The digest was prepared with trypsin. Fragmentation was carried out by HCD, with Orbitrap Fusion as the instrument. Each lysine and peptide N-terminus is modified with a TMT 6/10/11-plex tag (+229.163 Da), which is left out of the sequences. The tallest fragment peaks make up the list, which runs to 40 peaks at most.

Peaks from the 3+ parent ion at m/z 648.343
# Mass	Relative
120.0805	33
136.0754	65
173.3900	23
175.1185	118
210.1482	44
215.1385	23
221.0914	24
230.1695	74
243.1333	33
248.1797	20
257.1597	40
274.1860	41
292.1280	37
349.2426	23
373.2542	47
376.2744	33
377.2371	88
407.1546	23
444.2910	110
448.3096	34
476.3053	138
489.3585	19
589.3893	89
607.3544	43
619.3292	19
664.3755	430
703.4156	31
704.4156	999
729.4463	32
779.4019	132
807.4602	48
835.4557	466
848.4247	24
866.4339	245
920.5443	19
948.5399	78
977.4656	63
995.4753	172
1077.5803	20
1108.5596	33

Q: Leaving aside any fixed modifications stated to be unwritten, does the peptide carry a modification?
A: No reportable modification.

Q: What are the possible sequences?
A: {"FVIDMLESDGYAVVR": "99%"}

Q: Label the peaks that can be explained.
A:
mz,ion
120.08,immonium F
136.08,immonium Y
175.12,y1
215.14,int. LE-CO
221.09,int. GY
230.17,tag ion
243.13,int. LE
257.16,y2-NH3
274.19,y2
292.13,int. GYA
349.24,a1
373.25,y3
377.24,b1
407.15,int. DGYA
444.29,y4
448.31,a2
476.31,b2
589.39,b3
607.35,y5
664.38,y6
704.42,b4
779.40,y7
807.46,a5
835.46,b5
848.42,y8-H2O
866.43,y8
920.54,a6
948.54,b6
977.47,y9-H2O
995.48,y9
1077.58,b7
1108.56,y10

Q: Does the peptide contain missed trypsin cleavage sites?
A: Zero missed sites.

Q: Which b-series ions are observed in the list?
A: b1, b2, b3, b4, b5, b6 and b7.

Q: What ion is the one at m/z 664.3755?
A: Identity of m/z 664.3755: y6 - the last 6 residues (GYAVVR), charge 1+.